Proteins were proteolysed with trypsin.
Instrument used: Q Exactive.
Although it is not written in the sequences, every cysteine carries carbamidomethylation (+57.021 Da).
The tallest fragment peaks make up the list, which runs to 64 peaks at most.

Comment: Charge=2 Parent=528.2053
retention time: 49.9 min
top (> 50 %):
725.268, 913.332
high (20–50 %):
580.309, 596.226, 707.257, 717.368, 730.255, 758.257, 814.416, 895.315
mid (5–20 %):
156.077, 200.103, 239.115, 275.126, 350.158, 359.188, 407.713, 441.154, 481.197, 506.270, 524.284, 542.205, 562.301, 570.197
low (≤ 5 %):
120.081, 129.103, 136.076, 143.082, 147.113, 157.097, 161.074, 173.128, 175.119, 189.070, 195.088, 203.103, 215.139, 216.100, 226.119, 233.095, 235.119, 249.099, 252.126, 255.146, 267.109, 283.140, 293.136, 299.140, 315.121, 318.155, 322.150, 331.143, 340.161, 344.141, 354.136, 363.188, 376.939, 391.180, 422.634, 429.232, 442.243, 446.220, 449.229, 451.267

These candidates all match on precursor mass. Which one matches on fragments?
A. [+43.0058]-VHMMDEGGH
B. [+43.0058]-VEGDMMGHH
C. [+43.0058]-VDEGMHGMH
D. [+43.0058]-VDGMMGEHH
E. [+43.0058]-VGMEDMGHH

Selected: E, [+43.0058]-VGMEDMGHH.

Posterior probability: 85%
Ion assignments: 143.082: b1+, 156.077: y1+, 161.074: int(GM-CO), 189.070: int(GM), 195.088: int(GH), 200.103: b2+, 275.126: y2-H2O+, 293.136: y2+, 331.143: b3+, 350.158: y3+, 354.136: y6-H2O++, 441.154: int(DMGH), 481.197: y4+, 596.226: y5+, 707.257: y6-H2O+, 725.268: y6+, 895.315: y8-H2O+, 913.332: y8+